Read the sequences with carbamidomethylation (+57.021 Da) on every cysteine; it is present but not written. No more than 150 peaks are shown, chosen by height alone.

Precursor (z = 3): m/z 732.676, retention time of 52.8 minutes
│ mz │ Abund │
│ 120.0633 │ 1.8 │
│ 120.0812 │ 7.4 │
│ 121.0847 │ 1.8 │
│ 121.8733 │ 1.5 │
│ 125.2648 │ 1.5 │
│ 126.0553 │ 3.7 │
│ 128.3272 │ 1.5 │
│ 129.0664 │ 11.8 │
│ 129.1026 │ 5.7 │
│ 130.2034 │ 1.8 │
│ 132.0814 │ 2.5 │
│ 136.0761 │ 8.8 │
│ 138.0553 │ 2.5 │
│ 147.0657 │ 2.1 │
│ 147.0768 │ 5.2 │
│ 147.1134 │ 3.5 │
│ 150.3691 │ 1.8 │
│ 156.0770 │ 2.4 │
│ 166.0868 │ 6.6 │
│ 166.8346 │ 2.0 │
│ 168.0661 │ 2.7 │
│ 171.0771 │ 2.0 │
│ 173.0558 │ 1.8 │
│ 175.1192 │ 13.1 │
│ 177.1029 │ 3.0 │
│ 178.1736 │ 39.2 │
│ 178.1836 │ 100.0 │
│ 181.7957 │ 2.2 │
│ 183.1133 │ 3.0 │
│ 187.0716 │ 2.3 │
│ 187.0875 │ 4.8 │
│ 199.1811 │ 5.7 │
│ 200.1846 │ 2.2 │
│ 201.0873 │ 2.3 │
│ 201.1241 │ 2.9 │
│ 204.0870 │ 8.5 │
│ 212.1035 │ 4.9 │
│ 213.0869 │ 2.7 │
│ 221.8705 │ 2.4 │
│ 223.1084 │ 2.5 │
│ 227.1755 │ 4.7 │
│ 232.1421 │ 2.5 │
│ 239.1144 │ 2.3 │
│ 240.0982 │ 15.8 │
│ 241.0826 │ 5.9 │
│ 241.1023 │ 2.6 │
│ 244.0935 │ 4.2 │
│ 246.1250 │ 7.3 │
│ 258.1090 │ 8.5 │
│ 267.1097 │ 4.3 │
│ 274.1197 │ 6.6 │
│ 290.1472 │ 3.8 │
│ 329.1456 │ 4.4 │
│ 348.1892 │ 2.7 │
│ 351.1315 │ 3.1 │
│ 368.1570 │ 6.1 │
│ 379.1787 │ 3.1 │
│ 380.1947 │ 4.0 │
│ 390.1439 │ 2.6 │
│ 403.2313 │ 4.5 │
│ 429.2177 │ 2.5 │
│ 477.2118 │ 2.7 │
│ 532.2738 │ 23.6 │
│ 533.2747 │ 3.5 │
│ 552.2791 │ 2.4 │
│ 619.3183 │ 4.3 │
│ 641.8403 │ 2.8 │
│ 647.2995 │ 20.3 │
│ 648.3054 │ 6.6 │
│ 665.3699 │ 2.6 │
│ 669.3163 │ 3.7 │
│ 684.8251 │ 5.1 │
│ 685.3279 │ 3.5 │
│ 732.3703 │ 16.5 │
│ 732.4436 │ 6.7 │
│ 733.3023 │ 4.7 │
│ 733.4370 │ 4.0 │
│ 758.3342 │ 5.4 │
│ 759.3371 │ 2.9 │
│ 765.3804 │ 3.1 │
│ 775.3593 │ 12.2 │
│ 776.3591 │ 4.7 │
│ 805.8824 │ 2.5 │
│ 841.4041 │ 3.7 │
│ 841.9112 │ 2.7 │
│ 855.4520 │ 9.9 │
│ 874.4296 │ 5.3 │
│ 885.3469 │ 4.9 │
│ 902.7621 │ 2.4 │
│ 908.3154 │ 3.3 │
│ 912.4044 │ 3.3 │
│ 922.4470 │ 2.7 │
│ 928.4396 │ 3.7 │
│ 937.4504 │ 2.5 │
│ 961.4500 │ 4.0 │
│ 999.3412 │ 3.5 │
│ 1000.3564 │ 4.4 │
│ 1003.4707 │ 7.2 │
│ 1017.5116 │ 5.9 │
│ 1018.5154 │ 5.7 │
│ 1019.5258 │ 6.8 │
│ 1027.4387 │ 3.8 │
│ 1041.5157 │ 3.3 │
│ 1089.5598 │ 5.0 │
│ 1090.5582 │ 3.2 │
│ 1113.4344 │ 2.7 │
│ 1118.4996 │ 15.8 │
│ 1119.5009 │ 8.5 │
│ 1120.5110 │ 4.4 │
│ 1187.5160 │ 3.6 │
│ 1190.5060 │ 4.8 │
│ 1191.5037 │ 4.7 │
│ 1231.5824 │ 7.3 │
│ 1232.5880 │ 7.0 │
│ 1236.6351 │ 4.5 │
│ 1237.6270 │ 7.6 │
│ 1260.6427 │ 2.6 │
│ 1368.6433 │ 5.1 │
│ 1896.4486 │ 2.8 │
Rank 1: EQQEAIEHIDEVQN[Deamidated]EIDR
Confidence in the match: confident
Next best: nothing close
Monoisotopic mass: 2194.9978 Da
Neutral mass: 2195.006 Da
Residues the ladder does not order: E1-Q2, Q3-E4, I6-E7
Fragment matches: 175.1192 [y1], 290.1472 [y2], 403.2313 [y3], 532.2738 [y4], 647.2995 [y5], 775.3593 [y6], 874.4296 [y7], 1003.4707 [y8], 1118.4996 [y9], 1231.5824 [y10], 1368.6433 [y11], 684.8251 [y11 2+], 805.8824 [y13 2+], 841.4041 [y14 2+], 258.1090 [b2], 758.3342 [y6-NH3], 379.1787 [y6-H2O 2+], 961.4500 [y16-NH3 2+], 240.0982 [b2-H2O], 241.0826 [b2-NH3], 368.1570 [b3-H2O], 329.1456 [int(QEA)], 380.1947 [int(IEH)], 241.1023 [b2-H2O isotope], 533.2747 [y4 isotope], 648.3054 [y5 isotope], 685.3279 [y11 2+ isotope], 759.3371 [y6-NH3 isotope], 776.3591 [y6 isotope], 841.9112 [y14 2+ isotope], 1119.5009 [y9 isotope], 1120.5110 [y9 2nd isotope], 1232.5880 [y10 isotope]

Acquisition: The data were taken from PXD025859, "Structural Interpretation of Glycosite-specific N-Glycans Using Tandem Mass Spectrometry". Experimental condition: organism: Mus musculus; material: brain; treatment: fucosidase. The sample was digested using trypsin. The peptide ions were fragmented by HCD; the mass spectrometer was Orbitrap Fusion Lumos.